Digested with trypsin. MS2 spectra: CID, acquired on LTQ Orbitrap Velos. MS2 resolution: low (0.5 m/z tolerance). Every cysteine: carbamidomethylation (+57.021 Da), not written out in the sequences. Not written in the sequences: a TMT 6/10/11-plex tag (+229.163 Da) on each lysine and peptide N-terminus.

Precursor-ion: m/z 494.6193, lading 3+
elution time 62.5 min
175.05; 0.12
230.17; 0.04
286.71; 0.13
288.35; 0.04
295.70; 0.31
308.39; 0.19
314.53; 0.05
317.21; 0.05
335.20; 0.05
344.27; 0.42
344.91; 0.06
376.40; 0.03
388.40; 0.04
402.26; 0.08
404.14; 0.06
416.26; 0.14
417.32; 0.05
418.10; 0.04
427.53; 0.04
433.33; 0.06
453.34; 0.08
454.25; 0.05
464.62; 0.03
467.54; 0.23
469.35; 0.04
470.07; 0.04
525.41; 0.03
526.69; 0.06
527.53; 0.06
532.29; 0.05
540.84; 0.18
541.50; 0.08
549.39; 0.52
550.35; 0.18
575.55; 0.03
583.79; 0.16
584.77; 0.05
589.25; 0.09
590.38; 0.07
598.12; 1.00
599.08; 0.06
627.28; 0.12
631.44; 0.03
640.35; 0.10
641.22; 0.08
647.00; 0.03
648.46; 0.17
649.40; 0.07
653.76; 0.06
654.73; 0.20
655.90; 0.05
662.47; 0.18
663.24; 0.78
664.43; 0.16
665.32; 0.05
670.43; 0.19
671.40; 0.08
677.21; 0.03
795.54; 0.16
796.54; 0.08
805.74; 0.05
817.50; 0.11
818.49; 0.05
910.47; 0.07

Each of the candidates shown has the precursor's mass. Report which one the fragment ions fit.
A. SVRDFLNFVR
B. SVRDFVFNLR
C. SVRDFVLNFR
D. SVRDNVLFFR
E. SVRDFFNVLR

B
Count the b and y ions that match: 11 for A, 16 for B, 13 for C, 10 for D and 13 for E.

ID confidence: 99%
Fragment assignments: 175.05 = y1+, 286.71 = b3++, 288.35 = y2+, 317.21 = b1+, 344.27 = b4++, 388.40 = a2+, 402.26 = y3+, 416.26 = b2+, 417.32 = b2+ isotope, 467.54 = b6++, 540.84 = b7++, 549.39 = y4+, 550.35 = y4+ isotope, 583.79 = y9++, 598.12 = b8++, 631.44 = y5-NH3+, 648.46 = y5+, 649.40 = y5+ isotope, 654.73 = b9++, 670.43 = b4-NH3+, 671.40 = b4-NH3+ isotope, 795.54 = y6+, 796.54 = y6+ isotope, 817.50 = b5-NH3+, 818.49 = b5-NH3+ isotope, 910.47 = y7+